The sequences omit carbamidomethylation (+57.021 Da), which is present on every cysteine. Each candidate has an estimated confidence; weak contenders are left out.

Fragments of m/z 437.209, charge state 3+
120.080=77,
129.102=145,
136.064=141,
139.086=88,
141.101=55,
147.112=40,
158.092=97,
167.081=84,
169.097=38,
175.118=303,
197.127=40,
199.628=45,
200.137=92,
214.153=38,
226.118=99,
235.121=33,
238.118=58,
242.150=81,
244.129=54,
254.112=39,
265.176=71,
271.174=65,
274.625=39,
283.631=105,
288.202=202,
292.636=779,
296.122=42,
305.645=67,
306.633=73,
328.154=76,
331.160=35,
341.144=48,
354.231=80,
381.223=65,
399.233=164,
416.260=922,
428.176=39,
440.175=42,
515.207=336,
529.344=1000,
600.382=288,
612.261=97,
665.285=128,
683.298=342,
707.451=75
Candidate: DKSDS(ph)PAIQLR
Confidence in the match: 95%
Also possible: none
PTMs: phosphorylation on S5; Chemical formula: C51H89N16O22P; Intensity explained: 64%; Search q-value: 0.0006; Precursor neutral mass: 1308.605 Da; Order not fixed by the main ion series: D1-K2, D4-P6
Annotated peaks:
120.080=77 (unassigned),
129.102=145 (unassigned),
136.064=141 (unassigned),
139.086=88 (unassigned),
141.101=55 (internal-PA-CO),
147.112=40 (unassigned),
158.092=97 (y1-NH3+),
167.081=84 (unassigned),
169.097=38 (internal-PA),
175.118=303 (y1+),
197.127=40 (unassigned),
199.628=45 (unassigned),
200.137=92 (unassigned),
214.153=38 (internal-IQ-CO),
226.118=99 (b2-H2O+),
235.121=33 (unassigned),
238.118=58 (unassigned),
242.150=81 (internal-IQ),
244.129=54 (b2+),
254.112=39 (unassigned),
265.176=71 (y4++),
271.174=65 (y2-NH3+),
274.625=39 (unassigned),
283.631=105 (unassigned),
288.202=202 (y2+),
292.636=779 (unassigned),
296.122=42 (unassigned),
305.645=67 (unassigned),
306.633=73 (b6-H3PO4++),
328.154=76 (unassigned),
331.160=35 (b3+),
341.144=48 (unassigned),
354.231=80 (unassigned),
381.223=65 (unassigned),
399.233=164 (y3-NH3+),
416.260=922 (y3+),
428.176=39 (b4-H2O+),
440.175=42 (unassigned),
515.207=336 (b5-H3PO4+),
529.344=1000 (y4+),
600.382=288 (y5+),
612.261=97 (b6-H3PO4+),
665.285=128 (unassigned),
683.298=342 (b7-H3PO4+),
707.451=75 (unassigned)

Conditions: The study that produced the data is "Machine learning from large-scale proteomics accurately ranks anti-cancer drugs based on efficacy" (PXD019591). Species sampled: Homo sapiens. Digestion: trypsin. Mass spectrometer: Q Exactive Plus.